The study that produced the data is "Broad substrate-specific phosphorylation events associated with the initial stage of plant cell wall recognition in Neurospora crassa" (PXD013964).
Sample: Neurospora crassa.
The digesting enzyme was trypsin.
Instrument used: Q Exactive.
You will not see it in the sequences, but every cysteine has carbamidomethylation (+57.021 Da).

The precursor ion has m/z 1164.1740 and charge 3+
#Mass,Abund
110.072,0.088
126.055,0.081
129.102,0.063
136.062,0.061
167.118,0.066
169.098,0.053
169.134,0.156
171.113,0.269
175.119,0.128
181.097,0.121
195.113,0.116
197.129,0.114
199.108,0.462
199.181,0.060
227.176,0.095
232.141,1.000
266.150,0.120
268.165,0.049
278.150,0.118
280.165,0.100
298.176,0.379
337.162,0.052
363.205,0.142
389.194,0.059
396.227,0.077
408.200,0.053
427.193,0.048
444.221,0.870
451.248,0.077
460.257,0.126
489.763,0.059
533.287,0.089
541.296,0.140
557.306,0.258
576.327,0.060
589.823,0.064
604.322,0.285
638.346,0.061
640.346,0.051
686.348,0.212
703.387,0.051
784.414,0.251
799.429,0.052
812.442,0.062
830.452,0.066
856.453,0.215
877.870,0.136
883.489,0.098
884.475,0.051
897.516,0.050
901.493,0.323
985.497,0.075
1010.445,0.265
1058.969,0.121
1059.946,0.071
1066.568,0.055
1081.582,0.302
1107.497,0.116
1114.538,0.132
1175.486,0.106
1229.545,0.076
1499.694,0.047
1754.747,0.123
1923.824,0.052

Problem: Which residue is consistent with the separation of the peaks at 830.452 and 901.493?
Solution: The spacing comes out at 71.041. That corresponds to alanine (A), residue mass 71.037.

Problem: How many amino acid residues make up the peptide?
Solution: Residue count: 32.

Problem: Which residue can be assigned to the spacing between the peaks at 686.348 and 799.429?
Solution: For a gap of 113.081, the match is leucine or isoleucine (L/I), with residue mass 113.084.

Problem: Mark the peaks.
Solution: 110.072: imm. H, 167.118: PP-CO internal, 169.098: AP internal, 169.134: PV-CO internal, 171.113: a2, 175.119: y1, 181.097: b2-H2O, 195.113: PP internal, 197.129: PV internal, 199.108: b2, 232.141: y2, 266.150: PPA internal, 268.165: PVA internal, 280.165: b3-H2O, 298.176: b3, 337.162: AQH internal, 363.205: PPPA internal, 396.227: PVAQ internal, 408.200: AQHA internal, 427.193: y4-NH3, 444.221: y4, 451.248: b9++, 460.257: PPPPA internal, 533.287: PVAQH internal, 541.296: b11-H3PO4++, 557.306: y5, 589.823: b12-H3PO4++, 604.322: PVAQHA internal, 638.346: b13-H3PO4++, 686.348: y6, 799.429: y7, 812.442: b8-H2O, 830.452: b8, 856.453: y8, 877.870: y16-H3PO4++, 901.493: b9, 985.497: y9, 1010.445: y19-H3PO4++, 1058.969: y20-H3PO4++, 1081.582: b11-H3PO4, 1107.497: y21-H3PO4++, 1114.538: y10, 1754.747: y16-H3PO4

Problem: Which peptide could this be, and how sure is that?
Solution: TPVPVAQHAPT(ph)PPPPAPES(ph)DDDEEGIEIPDGR
Estimated confidence: very strong